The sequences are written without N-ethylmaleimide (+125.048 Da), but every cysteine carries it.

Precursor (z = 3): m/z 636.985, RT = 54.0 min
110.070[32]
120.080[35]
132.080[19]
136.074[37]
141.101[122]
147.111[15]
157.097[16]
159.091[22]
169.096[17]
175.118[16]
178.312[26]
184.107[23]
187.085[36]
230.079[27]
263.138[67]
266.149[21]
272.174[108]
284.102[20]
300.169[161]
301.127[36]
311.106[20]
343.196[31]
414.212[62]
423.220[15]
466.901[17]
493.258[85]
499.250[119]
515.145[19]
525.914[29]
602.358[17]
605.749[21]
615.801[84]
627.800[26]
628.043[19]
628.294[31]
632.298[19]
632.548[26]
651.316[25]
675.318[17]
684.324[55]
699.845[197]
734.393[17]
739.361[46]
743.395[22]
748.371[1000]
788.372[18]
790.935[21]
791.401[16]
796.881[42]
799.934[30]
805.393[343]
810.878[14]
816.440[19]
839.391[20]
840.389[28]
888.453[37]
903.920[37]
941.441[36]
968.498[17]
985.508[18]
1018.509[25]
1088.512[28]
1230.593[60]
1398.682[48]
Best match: LWNPPAPDSDVDRGLEK - firm
Calculated monoisotopic mass: 1907.9377 Da | Matched intensity: 71%
Interpreted peaks: 748.371: y14^2, 805.393: y15^2, 699.845: y13^2, 300.169: b2, 141.101: int PA-CO, 499.250: y14^3, 272.174: a2, 493.258: b4-H2O, 615.801: y11^2, 414.212: b3, 1230.593: y11, 1398.682: y13, 739.361: y14-H2O^2, 796.881: y15-NH3^2, 301.127: int WN, 1018.509: y9, 651.316: y12^2, 159.091: immonium W, 266.149: int PPA, 602.358: y5, 169.096: int PA, 147.111: y1

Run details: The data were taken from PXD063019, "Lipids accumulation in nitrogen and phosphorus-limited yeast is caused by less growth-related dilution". The study's record names Yarrowia lipolytica and Rhodotorula toruloides. Conditions of this sample: strain: IFO0880; material: cells; method: label-free data-dependent acquisition, Orbitrap Fusion Lumos. Digest: trypsin. Fragmentation mode: HCD.